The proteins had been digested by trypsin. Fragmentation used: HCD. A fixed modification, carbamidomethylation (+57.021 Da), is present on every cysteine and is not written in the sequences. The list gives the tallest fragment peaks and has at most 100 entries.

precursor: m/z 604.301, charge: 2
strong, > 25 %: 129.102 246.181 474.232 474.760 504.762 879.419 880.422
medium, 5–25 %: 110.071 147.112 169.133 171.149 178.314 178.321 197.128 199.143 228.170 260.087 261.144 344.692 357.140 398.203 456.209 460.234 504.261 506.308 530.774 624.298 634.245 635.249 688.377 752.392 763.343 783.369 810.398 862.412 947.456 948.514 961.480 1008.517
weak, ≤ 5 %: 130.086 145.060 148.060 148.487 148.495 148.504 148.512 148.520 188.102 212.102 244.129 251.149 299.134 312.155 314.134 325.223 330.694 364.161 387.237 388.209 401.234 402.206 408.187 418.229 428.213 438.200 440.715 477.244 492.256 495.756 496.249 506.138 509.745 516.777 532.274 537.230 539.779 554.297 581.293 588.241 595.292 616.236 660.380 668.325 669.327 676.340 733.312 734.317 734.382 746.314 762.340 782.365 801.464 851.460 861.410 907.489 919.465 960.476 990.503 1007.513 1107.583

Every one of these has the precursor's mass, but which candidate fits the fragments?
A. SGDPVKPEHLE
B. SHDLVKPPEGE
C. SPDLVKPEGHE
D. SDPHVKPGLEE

Choice A (SGDPVKPEHLE). Number of matched b and y ions: 17 for A, 3 for B, 3 for C and 2 for D.

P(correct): 0.99
Peak identities: {"474.232": "b9^2", "474.760": "y8^2", "624.298": "y5", "947.456": "b9", "752.392": "y6", "810.398": "b8", "948.514": "y8", "261.144": "y2", "260.087": "b3", "688.377": "int. PVKPEH", "110.071": "imm H", "530.774": "b10^2", "456.209": "b5", "398.203": "y3", "357.140": "b4", "851.460": "y7", "145.060": "b2", "532.274": "y9^2", "477.244": "int. PEHL", "364.161": "int. PEH", "492.256": "int. KPEH", "428.213": "a5", "325.223": "int. PVK", "595.292": "precursor-18^2", "148.060": "y1", "919.465": "a9", "734.382": "y6-18", "312.155": "int. DPV", "438.200": "b5-18"}